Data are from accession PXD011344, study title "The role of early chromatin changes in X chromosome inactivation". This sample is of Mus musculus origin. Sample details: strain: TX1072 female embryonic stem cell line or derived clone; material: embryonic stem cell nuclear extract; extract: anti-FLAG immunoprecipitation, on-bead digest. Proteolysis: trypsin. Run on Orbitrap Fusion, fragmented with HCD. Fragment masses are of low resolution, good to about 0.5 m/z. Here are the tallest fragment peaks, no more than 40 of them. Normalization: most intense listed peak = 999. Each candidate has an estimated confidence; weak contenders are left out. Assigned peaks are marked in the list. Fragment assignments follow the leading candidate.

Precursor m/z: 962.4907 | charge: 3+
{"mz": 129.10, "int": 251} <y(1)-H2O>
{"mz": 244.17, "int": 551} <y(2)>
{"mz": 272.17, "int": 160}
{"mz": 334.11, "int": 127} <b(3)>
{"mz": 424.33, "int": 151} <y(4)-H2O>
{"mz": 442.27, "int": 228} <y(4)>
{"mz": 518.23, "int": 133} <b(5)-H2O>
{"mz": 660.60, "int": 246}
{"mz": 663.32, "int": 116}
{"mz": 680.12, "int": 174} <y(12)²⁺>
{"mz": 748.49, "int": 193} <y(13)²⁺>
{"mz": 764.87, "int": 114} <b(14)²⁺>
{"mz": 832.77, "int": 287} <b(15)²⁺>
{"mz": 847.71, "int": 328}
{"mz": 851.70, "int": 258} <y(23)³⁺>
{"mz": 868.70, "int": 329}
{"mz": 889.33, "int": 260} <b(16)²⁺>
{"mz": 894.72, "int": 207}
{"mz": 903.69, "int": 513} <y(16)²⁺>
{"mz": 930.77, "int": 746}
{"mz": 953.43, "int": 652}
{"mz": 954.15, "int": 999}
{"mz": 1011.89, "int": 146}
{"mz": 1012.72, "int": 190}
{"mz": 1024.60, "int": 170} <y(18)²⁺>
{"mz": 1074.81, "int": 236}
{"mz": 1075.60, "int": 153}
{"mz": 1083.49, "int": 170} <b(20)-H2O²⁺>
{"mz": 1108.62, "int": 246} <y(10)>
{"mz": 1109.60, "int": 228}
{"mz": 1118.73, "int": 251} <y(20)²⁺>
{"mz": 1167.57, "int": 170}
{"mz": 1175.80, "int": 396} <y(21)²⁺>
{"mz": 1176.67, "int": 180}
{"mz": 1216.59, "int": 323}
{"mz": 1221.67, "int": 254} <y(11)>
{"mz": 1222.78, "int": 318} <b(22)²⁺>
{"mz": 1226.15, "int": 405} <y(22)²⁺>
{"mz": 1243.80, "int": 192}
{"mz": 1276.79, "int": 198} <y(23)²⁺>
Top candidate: DAFTTNSTLKPN[Deamidated]VHHLATFSPYPTPK
Probability: 0.75
Close rivals: DAFTTN[Deamidated]STLKPNVHHLATFSPYPTPK - 0.10
The doubt is over which residue is modified.
Source protein: Methylcytosine dioxygenase TET2 (Tet2, Q4JK59); Residues: 1628-1653; Species: Mus musculus; Precursor neutral mass: 2884.450 Da